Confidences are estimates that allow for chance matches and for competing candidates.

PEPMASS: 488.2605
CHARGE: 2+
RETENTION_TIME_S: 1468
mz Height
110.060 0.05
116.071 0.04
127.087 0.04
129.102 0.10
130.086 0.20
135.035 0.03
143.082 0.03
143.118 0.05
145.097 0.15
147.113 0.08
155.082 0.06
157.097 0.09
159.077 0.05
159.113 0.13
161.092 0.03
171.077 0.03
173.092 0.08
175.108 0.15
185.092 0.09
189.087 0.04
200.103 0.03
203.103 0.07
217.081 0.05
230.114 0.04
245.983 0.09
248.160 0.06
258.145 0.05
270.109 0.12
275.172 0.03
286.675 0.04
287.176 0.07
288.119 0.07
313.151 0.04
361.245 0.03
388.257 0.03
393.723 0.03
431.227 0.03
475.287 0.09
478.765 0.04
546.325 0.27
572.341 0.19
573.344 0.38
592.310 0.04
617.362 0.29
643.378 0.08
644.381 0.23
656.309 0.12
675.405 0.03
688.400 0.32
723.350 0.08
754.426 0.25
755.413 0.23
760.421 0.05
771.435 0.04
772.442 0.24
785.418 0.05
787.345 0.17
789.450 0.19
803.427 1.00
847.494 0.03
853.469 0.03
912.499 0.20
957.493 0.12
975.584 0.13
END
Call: ATDAAANLTK - 99%
Modifications: none
Error: +3.2 ppm
Intensity explained: 41%
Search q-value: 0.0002
Peak identities:
mz,ion
803.43,y8
688.40,y7
617.36,y6
546.33,y5
130.09,y1-NH3
145.10,a2
270.11,b3-H2O
129.10,y1-H2O
475.29,y4
147.11,y1
173.09,b2
288.12,b3
155.08,b2-H2O
248.16,y2
785.42,y8-H2O
361.25,y3
Probably co-isolated: TTQAPSLQK/2 at m/z 487.27, with b2 203.10, y2 275.17, y3 388.26, y5 572.34, y6 643.38, y7 771.44

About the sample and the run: Species of origin: Homo sapiens. Sample conditions: material: primary tumor tissue (colon); clinical group: gastrointestinal stromal tumor; extract: HLA class I peptides (W6/32 immunoprecipitation). Sample preparation did not include digestion with a protease. The instrument was Orbitrap Ascend.